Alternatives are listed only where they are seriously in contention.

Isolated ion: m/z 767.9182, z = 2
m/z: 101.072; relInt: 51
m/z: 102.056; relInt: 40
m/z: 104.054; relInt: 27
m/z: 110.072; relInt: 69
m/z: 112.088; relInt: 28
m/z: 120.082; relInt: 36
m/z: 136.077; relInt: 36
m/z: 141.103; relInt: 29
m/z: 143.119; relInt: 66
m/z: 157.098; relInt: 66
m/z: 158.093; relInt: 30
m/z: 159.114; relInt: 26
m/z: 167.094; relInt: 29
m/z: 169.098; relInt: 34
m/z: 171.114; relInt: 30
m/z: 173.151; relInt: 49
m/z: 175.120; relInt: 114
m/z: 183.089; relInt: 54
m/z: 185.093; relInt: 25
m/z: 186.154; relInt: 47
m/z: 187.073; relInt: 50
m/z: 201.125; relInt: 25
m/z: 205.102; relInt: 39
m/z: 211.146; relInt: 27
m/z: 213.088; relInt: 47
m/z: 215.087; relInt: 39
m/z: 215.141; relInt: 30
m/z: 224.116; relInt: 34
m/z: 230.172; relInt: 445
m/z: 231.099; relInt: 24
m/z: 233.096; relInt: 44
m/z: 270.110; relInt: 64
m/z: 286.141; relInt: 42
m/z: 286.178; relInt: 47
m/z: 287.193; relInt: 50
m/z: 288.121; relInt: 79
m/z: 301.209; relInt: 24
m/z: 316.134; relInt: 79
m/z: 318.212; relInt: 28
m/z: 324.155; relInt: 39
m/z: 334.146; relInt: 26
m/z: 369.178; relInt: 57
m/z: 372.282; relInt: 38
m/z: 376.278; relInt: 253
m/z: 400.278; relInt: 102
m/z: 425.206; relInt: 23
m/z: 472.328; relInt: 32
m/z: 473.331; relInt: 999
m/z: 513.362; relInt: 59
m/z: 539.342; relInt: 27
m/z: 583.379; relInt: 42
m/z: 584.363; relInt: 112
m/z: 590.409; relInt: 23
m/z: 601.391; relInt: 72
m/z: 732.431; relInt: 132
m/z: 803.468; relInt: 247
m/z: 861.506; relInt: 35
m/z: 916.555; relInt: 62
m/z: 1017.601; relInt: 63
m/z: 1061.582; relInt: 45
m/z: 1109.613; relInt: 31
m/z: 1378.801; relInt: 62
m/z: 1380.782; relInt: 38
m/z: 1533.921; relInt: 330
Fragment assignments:
376.278 → y1 +K[TMT6plex]
473.331 → y2 +P
601.391 → y3 +Q
732.431 → y4 +M
803.468 → y5 +A
916.555 → y6 +I
1017.601 → y7 +T
157.098 → b2 +VG
286.141 → b3 +E
583.379 → y3-H2O
584.363 → y3-NH3
369.178 → b4-H2O
187.073 → int. GE
205.102 → int. TM-CO
213.088 → int. ET-H2O
215.087 → int. TM-H2O
215.141 → int. TI
231.099 → int. ET
233.096 → int. TM
270.110 → int. GET-H2O
286.178 → int. TIA
288.121 → int. GET
316.134 → int. TMT-H2O
334.146 → int. TMT
101.072 → imm Q
102.056 → imm E
104.054 → imm M
230.172 → intact tag
ID: VGETMTIAMQPK[TMT6plex], probability 0.90
Molecular formula: C63[13C]4H116N15[15N]O20S2
Error: +7.9 ppm
Explained intensity: 65%
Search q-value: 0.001
Protein: Cytochrome c1 (qcrC, Q0K6A7)
Observed mass: 1533.822 Da
Order not shown by the fragments: V1-G2, T4-M5

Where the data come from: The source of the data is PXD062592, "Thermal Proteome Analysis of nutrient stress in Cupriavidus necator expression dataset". Taxonomy: Cupriavidus necator H16. Sample details: strain: H16; material: cells. For digestion, trypsin was used. The peptides were measured on Q Exactive. Where isotope peaks gave a fragment's charge, it was converted to its singly charged m/z.